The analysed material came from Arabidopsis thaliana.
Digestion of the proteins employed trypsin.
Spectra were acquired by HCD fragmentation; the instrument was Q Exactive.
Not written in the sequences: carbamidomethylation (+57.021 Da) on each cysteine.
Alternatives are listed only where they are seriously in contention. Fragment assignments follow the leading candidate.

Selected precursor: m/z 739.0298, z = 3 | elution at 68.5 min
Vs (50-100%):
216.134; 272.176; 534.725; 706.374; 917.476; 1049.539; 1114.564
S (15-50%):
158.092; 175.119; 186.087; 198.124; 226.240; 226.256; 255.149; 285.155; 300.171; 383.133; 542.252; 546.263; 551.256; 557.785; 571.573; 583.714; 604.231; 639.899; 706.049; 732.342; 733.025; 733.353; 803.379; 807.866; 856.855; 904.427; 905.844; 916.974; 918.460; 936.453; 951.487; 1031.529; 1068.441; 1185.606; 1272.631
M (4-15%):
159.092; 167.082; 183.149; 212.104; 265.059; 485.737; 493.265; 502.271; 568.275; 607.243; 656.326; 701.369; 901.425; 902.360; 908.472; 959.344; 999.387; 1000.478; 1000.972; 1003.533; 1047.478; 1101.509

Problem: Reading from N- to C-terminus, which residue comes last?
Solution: It is arginine (R).

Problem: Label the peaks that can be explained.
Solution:
y1 175.12
y4 546.26
y5 732.34
y6 803.38
y7 904.43
y9 1114.56
y9++ 557.79
y10 1185.61
y11 1272.63
y17++ 916.97
y18++ 1000.48
b2 216.13
b3 383.13
b11 1101.51
b11++ 551.26
b13++ 656.33
y1-NH3 158.09
y18-H3PO4++ 951.49
b2-H2O 198.12
b3-H3PO4 285.16
b11-H3PO4 1003.53
b11-H3PO4++ 502.27
b11-H2O++ 542.25
p-H3PO4+++ 706.37
p-H2O+++ 733.03
p-NH3+++ 733.35
internal-S(ph)P 265.06
imm(W) 159.09
y17++ 13C 917.48
y18++ 13C 1000.97

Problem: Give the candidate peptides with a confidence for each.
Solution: SKS(ph)PGLVGHSAPLTAWNQER
ID confidence: 99%

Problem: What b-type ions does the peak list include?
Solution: b2, b3, b11 and b13.